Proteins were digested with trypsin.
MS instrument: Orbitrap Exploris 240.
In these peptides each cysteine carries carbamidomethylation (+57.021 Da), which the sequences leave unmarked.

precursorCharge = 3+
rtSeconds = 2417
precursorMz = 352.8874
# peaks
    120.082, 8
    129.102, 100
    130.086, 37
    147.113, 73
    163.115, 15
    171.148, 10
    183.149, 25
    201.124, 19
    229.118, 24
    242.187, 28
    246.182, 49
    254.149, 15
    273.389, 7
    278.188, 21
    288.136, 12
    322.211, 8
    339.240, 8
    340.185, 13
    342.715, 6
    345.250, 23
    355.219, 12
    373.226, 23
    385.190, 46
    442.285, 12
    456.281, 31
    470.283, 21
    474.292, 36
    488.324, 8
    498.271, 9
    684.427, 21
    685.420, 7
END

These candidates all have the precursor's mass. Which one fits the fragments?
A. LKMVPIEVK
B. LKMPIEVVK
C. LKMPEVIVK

Selected: B, LKMPIEVVK. b and y ions that find a matching peak: 6 for A, 9 for B and 7 for C.

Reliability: 99%
Annotated peaks:
- y1-H2O, 129.102
- y1-NH3, 130.086
- y1, 147.113
- EV-CO internal, 201.124
- EV internal, 229.118
- b2, 242.187
- y2, 246.182
- PIE internal, 340.185
- y6++, 342.715
- y3, 345.250
- b3-H2O, 355.219
- b3, 373.226
- a4, 442.285
- y4-H2O, 456.281
- b4, 470.283
- y4, 474.292
- y6, 684.427